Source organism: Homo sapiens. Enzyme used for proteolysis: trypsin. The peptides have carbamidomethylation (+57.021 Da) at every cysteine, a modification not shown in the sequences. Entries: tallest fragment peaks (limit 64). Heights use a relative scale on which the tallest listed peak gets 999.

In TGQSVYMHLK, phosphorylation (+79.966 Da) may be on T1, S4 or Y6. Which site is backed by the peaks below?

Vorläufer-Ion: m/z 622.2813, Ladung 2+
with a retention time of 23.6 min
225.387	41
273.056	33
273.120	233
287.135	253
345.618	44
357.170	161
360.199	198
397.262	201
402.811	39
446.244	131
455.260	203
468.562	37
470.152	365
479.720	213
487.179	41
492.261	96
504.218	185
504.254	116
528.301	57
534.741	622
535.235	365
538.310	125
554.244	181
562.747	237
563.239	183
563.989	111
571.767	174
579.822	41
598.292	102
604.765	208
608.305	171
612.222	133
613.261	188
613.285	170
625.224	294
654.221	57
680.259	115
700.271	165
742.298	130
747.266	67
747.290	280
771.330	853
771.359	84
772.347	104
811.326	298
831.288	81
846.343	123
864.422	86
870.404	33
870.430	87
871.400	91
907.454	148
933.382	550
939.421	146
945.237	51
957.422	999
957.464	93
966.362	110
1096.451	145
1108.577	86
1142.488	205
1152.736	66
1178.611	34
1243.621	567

Ion(s) y5 at 771.330 and y6 at 870.404: match for Y6, no match for S4. For b3 at 287.135, y5 at 771.330 and y7 at 957.422, Y6 gives a match and placement on T1 gives none. The site turns out to be Y6: TGQSVY[Phospho]MHLK.

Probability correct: 99%
Fragment assignments:
y3	397.262
y4	528.301
y5	771.330
y6	870.404
y7	957.422
y9	1142.488
y9^2	571.767
b3	287.135
y7-18	939.421
y8-17^2	534.741
y9-18^2	562.747
y9-17^2	563.239
b8-18	966.362
precursor-18^2	613.285
internal GQS	273.120
internal Y[Phospho]MHL	625.224